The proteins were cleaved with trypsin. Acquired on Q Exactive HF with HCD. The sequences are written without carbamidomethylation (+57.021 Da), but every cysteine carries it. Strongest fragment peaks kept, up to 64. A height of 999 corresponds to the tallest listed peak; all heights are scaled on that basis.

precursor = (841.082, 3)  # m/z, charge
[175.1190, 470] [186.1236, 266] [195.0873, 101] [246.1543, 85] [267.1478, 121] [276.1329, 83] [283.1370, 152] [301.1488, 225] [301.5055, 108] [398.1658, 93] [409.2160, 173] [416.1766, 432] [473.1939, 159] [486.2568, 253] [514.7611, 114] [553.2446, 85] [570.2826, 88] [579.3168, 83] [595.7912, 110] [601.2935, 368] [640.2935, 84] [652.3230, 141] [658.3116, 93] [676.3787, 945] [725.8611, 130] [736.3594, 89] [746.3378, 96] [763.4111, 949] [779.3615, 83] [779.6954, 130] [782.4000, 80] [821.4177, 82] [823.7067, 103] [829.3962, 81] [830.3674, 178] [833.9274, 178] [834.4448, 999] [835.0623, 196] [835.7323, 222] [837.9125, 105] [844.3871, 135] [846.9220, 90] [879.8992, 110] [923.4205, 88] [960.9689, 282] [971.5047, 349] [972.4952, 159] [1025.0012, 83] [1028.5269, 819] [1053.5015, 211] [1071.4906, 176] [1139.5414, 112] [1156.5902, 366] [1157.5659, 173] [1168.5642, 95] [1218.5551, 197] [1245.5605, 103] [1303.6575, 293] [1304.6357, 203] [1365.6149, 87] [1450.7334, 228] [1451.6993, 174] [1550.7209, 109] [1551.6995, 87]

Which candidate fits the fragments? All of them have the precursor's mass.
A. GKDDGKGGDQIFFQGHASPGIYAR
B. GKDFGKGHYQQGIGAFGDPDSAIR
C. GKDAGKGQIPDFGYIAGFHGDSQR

A: GKDDGKGGDQIFFQGHASPGIYAR.

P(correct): 99%
Fragment matches:
- y1, 175.1190
- b2, 186.1236
- internal-GH, 195.0873
- y2, 246.1543
- internal-FQ, 276.1329
- b3-H2O, 283.1370
- b3, 301.1488
- b4-H2O, 398.1658
- y3, 409.2160
- b4, 416.1766
- b5, 473.1939
- y9 2+, 486.2568
- y10 2+, 514.7611
- y11-NH3 2+, 570.2826
- y5, 579.3168
- b6, 601.2935
- b7-H2O, 640.2935
- y12 2+, 652.3230
- b7, 658.3116
- y6, 676.3787
- y13 2+, 725.8611
- y7, 763.4111
- y14 2+, 782.4000
- b9, 830.3674
- y8, 834.4448
- precursor-H2O 3+, 835.0623
- y15-NH3 2+, 837.9125
- b16 2+, 844.3871
- b17 2+, 879.8992
- b18 2+, 923.4205
- y18 2+, 960.9689
- y9, 971.5047
- y19 2+, 1025.0012
- y10, 1028.5269
- b11-H2O, 1053.5015
- b11, 1071.4906
- y11-NH3, 1139.5414
- y11, 1156.5902
- y22 2+, 1168.5642
- b12, 1218.5551
- y12, 1303.6575
- y13, 1450.7334
- b15, 1550.7209